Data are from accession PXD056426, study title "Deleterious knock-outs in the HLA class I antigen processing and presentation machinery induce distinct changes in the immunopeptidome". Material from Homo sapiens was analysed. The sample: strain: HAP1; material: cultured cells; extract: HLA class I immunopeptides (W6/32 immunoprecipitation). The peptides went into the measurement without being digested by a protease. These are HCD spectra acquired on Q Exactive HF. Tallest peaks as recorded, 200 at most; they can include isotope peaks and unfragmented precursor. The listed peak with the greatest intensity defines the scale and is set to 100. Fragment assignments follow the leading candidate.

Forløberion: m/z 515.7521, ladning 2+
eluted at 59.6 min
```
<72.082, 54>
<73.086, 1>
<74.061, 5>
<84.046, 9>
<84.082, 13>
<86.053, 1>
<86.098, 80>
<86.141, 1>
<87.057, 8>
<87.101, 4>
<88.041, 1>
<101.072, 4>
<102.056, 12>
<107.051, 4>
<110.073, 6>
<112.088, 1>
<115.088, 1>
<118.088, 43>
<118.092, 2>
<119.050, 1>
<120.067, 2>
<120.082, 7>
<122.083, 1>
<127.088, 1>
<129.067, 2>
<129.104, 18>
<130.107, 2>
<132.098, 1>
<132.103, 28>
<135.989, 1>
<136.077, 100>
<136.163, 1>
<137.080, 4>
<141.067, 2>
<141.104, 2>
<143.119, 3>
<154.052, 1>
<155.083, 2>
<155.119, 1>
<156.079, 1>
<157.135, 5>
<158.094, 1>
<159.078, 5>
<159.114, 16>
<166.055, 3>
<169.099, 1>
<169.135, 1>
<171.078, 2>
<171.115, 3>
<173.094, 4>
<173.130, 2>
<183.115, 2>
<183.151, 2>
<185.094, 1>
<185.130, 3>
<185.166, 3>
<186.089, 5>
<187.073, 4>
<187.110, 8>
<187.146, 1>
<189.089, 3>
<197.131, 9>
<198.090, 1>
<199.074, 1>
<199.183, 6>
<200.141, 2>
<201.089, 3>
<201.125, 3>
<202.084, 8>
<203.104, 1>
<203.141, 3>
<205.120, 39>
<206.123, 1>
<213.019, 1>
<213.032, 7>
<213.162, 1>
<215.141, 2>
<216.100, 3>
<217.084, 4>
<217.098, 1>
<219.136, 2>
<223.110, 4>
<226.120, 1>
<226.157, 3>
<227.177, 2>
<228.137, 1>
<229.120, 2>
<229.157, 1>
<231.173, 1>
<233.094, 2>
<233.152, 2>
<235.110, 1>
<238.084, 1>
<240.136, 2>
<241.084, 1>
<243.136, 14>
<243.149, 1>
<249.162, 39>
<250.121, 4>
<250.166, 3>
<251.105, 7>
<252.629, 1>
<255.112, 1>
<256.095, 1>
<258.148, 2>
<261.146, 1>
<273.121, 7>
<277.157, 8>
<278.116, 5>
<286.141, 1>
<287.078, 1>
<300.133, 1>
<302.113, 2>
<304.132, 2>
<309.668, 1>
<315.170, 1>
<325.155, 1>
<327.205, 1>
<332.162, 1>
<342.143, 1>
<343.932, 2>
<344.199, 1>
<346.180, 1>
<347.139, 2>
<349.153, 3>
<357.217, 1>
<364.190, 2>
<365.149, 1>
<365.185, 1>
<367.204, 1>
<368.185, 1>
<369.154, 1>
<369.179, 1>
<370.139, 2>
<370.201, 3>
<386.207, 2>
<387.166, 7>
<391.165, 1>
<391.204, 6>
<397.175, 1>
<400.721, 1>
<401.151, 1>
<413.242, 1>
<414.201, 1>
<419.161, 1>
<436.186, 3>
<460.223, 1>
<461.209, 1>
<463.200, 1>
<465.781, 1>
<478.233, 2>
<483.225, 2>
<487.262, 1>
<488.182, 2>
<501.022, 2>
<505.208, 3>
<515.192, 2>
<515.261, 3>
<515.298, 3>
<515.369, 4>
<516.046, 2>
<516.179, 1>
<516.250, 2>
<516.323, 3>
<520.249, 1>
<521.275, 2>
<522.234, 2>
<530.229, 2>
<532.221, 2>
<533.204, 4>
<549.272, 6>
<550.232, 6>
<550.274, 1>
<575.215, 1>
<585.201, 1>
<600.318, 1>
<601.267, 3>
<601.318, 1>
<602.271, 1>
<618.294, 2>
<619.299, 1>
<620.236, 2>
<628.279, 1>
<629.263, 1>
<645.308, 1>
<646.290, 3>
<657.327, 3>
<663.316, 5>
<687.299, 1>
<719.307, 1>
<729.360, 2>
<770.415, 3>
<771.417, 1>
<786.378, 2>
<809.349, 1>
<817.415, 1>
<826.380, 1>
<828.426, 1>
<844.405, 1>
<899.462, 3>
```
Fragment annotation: 136.077 Y immonium, 86.098 L/I immonium, 72.082 V immonium, 118.088 y1, 249.162 a2, 205.120 y2, 202.084 int. SN, 277.157 b2, 187.110 y2-H2O, 87.057 N immonium, 273.121 int. SNA, 387.166 int. SNAN, 251.105 int. YS, 549.272 b5, 186.089 int. NA, 663.316 b6, 278.116 int. NY, 223.110 int. YS-CO, 87.101 L/I immonium isotope, 137.080 Y immonium isotope, 250.121 int. NY-CO, 250.166 a2 isotope, 201.125 int. IS, 646.290 b6-NH3, 349.153 int. ANY, 436.186 int. ANYS, 478.233 b4, 233.094 int. YS-H2O, 386.207 int. ISNA, 347.139 int. NYS-H2O, 364.190 b3, 173.130 int. IS-CO, 183.115 int. IS-H2O, 521.275 a5, 826.380 b7, 365.149 int. NYS, 255.112 int. SNA-H2O, 460.223 b4-H2O, 315.170 int. ISN, 73.086 V immonium isotope, 346.180 b3-H2O, 206.123 y2 isotope, 550.274 b5 isotope, 300.133 int. NAN, 809.349 b7-NH3, 461.209 b4-NH3, 463.200 int. NANY, 368.185 y3, 645.308 b6-H2O, 158.094 int. NA-CO
Potential peptides: {"YISNANYSV": "99%"}
Modified residues: none
Molecular formula: C46H67N11O16
Precursor mass error: +12.5 ppm
Intensity explained: 55%
Backbone bonds with an ion: 7 of 8
Protein: DNA mismatch repair protein Mlh1 (MLH1, P40692)
Position in protein: 245-253
Protein's organism: Homo sapiens
Observed mass: 1029.490 Da